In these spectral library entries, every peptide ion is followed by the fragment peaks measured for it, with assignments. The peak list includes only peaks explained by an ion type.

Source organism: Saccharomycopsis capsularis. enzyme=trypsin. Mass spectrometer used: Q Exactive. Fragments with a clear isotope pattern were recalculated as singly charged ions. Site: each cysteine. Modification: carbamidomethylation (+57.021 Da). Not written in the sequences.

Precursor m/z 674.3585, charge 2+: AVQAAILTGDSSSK
> 101.07	0.719 (imm(Q))
> 129.10	0.481 (y1-H2O)
> 130.09	0.152 (y1-NH3)
> 143.12	0.911 (a2)
> 147.08	0.028 (int. SS-CO)
> 147.11	0.339 (y1)
> 157.13	0.075 (int. AI-CO)
> 171.11	0.539 (b2)
> 172.11	0.180 (int. QA-CO)
> 175.07	0.031 (int. SS)
> 185.13	0.038 (int. AI)
> 187.14	0.030 (int. LT-CO)
> 197.13	0.093 (int. LT-H2O)
> 200.10	0.423 (int. QA)
> 215.14	0.079 (int. LT)
> 228.13	0.141 (int. VQ)
> 234.14	0.151 (y2)
> 256.16	0.131 (int. AAI)
> 271.14	0.361 (int. QAA)
> 299.17	0.848 (b3)
> 321.18	0.141 (y3)
> 370.21	0.454 (b4)
> 408.21	0.456 (y4)
> 413.25	0.089 (a5)
> 441.24	0.497 (b5)
> 523.23	0.072 (y5)
> 554.33	0.091 (b6)
> 580.25	0.669 (y6)
> 580.80	0.145 (y12-NH3++)
> 681.30	1.000 (y7)
> 776.37	0.092 (y8-H2O)
> 794.38	0.939 (y8)
> 907.47	0.782 (y9)
> 978.50	0.392 (y10)
> 1049.54	0.415 (y11)
> 1160.57	0.058 (y12-NH3)
Confidence: almost certain, 99%

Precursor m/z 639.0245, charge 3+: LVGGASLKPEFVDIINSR
> 102.06	0.092 (imm(E))
> 120.08	0.436 (imm(F))
> 158.09	0.028 (y1-NH3)
> 175.12	0.120 (y1)
> 185.16	1.000 (a2)
> 186.09	0.073 (int. GGA)
> 198.09	0.028 (int. GAS-H2O)
> 213.16	0.244 (b2)
> 216.10	0.039 (int. GAS)
> 242.19	0.107 (a3)
> 245.13	0.052 (y2-NH3)
> 273.12	0.117 (int. GGAS)
> 376.19	0.047 (y3)
> 489.28	0.102 (y4)
> 588.26	0.028 (int. PEFVD)
> 602.36	0.201 (y5)
> 717.39	0.134 (y6)
> 816.44	0.039 (y7)
> 901.48	0.041 (y17++)
> 963.51	0.073 (y8)
> 1189.62	0.937 (y10)
> 1317.71	0.101 (y11)
> 1702.91	0.330 (y16)
Confidence: almost certain, 99%